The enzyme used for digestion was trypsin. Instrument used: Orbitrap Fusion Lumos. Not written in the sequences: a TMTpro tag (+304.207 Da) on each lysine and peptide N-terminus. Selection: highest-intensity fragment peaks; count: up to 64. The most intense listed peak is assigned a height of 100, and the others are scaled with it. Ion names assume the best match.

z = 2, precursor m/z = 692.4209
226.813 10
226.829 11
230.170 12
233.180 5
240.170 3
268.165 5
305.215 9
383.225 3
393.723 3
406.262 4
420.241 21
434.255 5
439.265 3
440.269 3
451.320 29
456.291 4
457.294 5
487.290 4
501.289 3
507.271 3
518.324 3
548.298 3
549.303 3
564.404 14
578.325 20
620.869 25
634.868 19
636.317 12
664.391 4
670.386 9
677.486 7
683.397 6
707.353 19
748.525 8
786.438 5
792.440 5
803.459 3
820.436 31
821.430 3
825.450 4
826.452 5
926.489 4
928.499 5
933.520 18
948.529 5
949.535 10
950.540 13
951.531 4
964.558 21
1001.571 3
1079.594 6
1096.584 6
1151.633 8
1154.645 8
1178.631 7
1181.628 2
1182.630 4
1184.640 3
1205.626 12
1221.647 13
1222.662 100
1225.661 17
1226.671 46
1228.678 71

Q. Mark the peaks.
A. b(5) = 820.436; y(1) = 451.320; b(1) = 420.241; b(4) = 707.353; b(6) = 933.520; y(2) = 564.404; b(3) = 636.317; whole tag = 305.215; y(4) = 748.525; y(3) = 677.486; a(5) = 792.440; b(2) = 507.271

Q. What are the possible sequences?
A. DSEALLK - very strong, 99%

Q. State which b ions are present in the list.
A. b1, b2, b3, b4, b5 and b6.

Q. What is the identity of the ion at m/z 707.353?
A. It is b(4) at m/z 707.353: the first 4 residues (DSEA), charge 1+.

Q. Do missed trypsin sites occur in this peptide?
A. None were missed.

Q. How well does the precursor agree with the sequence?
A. The calculated m/z is 692.4206, so the error is +0.4 ppm.